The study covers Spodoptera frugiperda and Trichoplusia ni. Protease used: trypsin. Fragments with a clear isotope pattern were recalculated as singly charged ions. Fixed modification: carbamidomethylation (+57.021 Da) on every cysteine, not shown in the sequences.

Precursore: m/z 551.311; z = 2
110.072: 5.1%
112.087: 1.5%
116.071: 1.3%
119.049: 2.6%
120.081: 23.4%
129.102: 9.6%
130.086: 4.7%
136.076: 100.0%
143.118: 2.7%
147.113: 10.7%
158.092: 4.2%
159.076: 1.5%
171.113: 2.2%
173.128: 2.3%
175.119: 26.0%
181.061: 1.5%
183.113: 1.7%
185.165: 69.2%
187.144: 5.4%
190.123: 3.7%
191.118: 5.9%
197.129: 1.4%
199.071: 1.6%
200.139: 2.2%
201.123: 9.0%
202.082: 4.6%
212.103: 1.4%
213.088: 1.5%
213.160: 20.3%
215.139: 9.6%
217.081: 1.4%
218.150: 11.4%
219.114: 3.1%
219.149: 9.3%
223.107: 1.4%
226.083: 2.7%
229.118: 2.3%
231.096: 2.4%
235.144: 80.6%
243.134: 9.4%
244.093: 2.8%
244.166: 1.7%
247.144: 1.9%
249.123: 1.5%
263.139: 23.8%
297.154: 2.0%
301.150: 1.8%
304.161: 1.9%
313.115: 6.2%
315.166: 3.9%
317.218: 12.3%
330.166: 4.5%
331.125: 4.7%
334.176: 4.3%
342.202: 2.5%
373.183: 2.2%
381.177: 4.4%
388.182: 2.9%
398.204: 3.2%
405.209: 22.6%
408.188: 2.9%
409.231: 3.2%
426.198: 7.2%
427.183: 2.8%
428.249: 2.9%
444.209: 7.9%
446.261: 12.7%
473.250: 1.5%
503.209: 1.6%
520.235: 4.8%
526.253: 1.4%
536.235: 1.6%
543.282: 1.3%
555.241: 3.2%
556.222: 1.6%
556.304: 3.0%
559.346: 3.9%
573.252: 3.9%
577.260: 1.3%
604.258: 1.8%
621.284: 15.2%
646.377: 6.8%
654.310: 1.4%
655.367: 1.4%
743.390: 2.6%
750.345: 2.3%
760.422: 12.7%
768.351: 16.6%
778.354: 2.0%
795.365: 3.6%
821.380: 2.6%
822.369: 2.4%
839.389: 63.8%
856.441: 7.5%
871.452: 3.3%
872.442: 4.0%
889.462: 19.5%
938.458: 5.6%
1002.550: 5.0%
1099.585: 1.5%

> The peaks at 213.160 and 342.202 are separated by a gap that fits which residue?
The difference is 129.042, which corresponds to glutamate (E), residue mass 129.043.

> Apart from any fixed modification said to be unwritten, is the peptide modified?
Modifications to report: none.

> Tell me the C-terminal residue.
K (lysine).

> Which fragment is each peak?
147.11 y1; 218.15 y2; 317.22 y3; 446.26 y4; 559.35 y5; 646.38 y6; 760.42 y7; 889.46 y8; 1002.55 y9; 213.16 b2; 342.20 b3; 543.28 b5; 129.10 y1-H2O; 130.09 y1-NH3; 200.14 y2-H2O; 201.12 y2-NH3; 428.25 y4-H2O; 743.39 y7-NH3; 871.45 y8-H2O; 872.44 y8-NH3; 526.25 b5-NH3; 185.17 a2; 297.15 NSI-H2O internal; 313.12 ENS-H2O internal; 315.17 NSI internal; 330.17 SIE internal; 331.13 ENS internal; 444.21 LENS internal

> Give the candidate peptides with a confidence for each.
{"VLENSIEVAK": "99%"}